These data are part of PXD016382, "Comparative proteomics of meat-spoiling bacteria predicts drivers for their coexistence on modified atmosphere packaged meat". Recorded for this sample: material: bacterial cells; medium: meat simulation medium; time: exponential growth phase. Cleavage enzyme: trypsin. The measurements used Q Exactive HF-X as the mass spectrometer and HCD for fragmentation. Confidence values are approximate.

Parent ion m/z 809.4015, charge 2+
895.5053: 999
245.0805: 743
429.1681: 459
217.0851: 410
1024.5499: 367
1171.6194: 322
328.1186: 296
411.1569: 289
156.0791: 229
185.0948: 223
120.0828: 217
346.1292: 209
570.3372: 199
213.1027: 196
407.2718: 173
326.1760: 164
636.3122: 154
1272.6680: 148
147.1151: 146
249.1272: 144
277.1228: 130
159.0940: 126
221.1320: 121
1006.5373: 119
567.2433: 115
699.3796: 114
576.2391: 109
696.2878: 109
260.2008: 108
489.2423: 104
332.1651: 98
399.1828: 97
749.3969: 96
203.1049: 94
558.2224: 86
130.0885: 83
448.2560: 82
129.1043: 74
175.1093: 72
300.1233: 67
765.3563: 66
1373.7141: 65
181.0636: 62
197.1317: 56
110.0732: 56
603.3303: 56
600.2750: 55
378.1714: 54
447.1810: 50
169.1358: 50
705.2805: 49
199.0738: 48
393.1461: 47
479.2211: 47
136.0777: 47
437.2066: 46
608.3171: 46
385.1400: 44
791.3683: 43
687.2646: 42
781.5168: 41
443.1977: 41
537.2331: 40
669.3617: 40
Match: DETTFEPVEYFIK
Posterior probability: 99%
Modifications: none
Formula: C76H108N14O25
Error: +17.0 ppm
Matched intensity: 76%
Backbone bonds with an ion: 10 of 12
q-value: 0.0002
Protein: Uracil phosphoribosyltransferase (upp, A0A2X0SG18)
Protein's organism: Brochothrix thermosphacta
Measured neutral mass: 1616.788 Da
Ions assigned:
* 120.0828 = imm F
* 129.1043 = y1-H2O
* 130.0885 = y1-NH3
* 136.0777 = imm Y
* 147.1151 = y1
* 169.1358 = int. PV-CO
* 175.1093 = int. TT-CO
* 185.0948 = int. TT-H2O
* 197.1317 = int. PV
* 203.1049 = int. TT
* 217.0851 = a2
* 221.1320 = int. TF-CO
* 245.0805 = b2
* 249.1272 = int. TF
* 260.2008 = y2
* 277.1228 = int. FE
* 326.1760 = int. EPV
* 328.1186 = b3-H2O
* 346.1292 = b3
* 378.1714 = int. TFE
* 407.2718 = y3
* 429.1681 = b4-H2O
* 447.1810 = b4
* 448.2560 = y7++
* 479.2211 = int. ETTF
* 489.2423 = int. PVEY
* 570.3372 = y4
* 576.2391 = b5-H2O
* 636.3122 = int. PVEYF
* 699.3796 = y5
* 705.2805 = b6-H2O
* 749.3969 = int. PVEYFI
* 895.5053 = y7
* 1006.5373 = y8-H2O
* 1024.5499 = y8
* 1171.6194 = y9
* 1272.6680 = y10
* 1373.7141 = y11